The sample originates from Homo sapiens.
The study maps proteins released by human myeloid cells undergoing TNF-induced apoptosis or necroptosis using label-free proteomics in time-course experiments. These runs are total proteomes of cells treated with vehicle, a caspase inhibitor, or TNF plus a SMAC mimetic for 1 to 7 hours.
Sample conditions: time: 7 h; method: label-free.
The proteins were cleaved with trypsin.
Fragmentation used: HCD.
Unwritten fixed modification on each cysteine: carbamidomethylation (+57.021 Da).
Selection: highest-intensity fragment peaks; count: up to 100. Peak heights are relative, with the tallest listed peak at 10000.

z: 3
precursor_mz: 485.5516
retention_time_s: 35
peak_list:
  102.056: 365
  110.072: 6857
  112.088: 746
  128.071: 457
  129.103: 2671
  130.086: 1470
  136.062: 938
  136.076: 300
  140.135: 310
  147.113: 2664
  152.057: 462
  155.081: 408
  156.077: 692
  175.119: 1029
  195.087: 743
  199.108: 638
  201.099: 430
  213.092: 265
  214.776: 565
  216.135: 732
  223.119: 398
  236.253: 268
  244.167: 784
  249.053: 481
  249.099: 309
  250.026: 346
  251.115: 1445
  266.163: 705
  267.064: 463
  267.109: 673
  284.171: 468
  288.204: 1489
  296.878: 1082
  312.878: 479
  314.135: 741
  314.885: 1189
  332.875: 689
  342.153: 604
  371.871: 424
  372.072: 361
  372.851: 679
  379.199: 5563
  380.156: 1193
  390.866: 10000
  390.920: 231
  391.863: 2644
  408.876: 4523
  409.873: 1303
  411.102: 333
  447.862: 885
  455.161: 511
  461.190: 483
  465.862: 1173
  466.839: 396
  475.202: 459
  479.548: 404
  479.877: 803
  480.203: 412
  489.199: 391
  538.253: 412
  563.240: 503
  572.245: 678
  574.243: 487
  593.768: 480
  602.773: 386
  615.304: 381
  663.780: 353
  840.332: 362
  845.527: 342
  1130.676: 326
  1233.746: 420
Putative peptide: (ac)-AHEHGHEHGHHK
Confidence: 99%
Other contenders: none close
Modified residues: acetylation on the N-terminus
Elemental formula: C61H83N25O18
Precursor mass error: -1.2 ppm
Stretches of unproven order: A1-H2, H4-G5, H6-E7, G9-H10
Assigned peaks: 110.072 is imm H, 129.103 is y1-H2O, 147.113 is y1, 130.086 is y1-NH3, 251.115 is b2, 380.156 is b3, 479.877 is p-NH3³⁺, 266.163 is y2-H2O, 574.243 is b5, 461.190 is internal HEHG, 593.768 is y10-H2O²⁺, 284.171 is y2, 480.203 is b8-H2O²⁺, 538.253 is y9²⁺, 479.548 is p-H2O³⁺, 223.119 is a2, 489.199 is b8²⁺, 602.773 is y10²⁺, 615.304 is y5, 102.056 is imm E, 840.332 is b7